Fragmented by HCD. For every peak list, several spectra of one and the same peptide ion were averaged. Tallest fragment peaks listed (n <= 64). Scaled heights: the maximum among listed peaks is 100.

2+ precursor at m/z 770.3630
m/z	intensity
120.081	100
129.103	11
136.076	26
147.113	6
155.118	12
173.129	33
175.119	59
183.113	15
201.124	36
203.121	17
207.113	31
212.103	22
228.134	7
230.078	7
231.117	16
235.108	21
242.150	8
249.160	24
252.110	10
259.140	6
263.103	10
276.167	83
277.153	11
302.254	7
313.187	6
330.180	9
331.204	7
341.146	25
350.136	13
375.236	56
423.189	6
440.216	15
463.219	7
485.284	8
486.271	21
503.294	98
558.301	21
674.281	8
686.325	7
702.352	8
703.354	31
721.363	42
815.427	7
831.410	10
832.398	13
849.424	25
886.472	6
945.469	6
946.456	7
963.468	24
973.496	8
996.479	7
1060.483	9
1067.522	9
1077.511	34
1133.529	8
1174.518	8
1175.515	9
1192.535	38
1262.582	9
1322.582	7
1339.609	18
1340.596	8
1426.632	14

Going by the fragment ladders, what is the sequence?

At charge 2+, a precursor m/z of 770.3630 gives a neutral mass of 1538.711 Da.

y ladder from the C-terminus, baseline water + proton = 19.018:
y1 175.119: +156.101 = R
y2 276.167: +101.048 = T
y3 375.236: +99.069 = V
y4 503.294: +128.058 = Q
y 721.363: +218.069 = a gap, perhaps A + M(+15.99), or M + S
y 849.424: +128.061 = Q
y 963.468: +114.044 = N
y 1077.511: +114.043 = N
y 1192.535: +115.024 = D
y 1339.609: +147.074 = F
y 1426.632: +87.023 = S
The gap from the last y ion to the whole peptide (MH+) is 113.09, which corresponds to L/I

From a start of one proton (1.007), the b ions read from the N-terminal end:
b2 201.124: +200.117 = a gap, perhaps L/I + S, or T + V
b4 463.219: +262.095 = a gap, perhaps D + F, or M + M

Partial sequence: LSFDNNQ[218.069 Da]QVTR. L = Leu or Ile.

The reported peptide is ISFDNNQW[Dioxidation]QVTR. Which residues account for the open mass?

- W[Dioxidation]: calculated 218.069, observed 218.069
Total: 1538.711 Da calculated, 1538.711 Da from the precursor.

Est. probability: 99%
Ion assignments: 120.08 -> imm. F; 173.13 -> a2; 175.12 -> y1; 183.11 -> b2-H2O; 201.12 -> b2; 207.11 -> internal-SF-CO; 228.13 -> internal-QV; 230.08 -> internal-DN; 235.11 -> internal-SF; 259.14 -> y2-NH3; 263.10 -> internal-FD; 276.17 -> y2; 330.18 -> b3-H2O; 350.14 -> internal-SFD; 375.24 -> y3; 463.22 -> b4; 485.28 -> y4-H2O; 486.27 -> y4-NH3; 503.29 -> y4; 674.28 -> b6-NH3; 703.35 -> y5-H2O; 721.36 -> y5; 831.41 -> y6-H2O; 832.40 -> y6-NH3; 849.42 -> y6; 963.47 -> y7; 1060.48 -> y8-NH3; 1077.51 -> y8; 1174.52 -> y9-H2O; 1175.52 -> y9-NH3; 1192.54 -> y9; 1322.58 -> y10-NH3; 1339.61 -> y10; 1340.60 -> y10+i; 1426.63 -> y11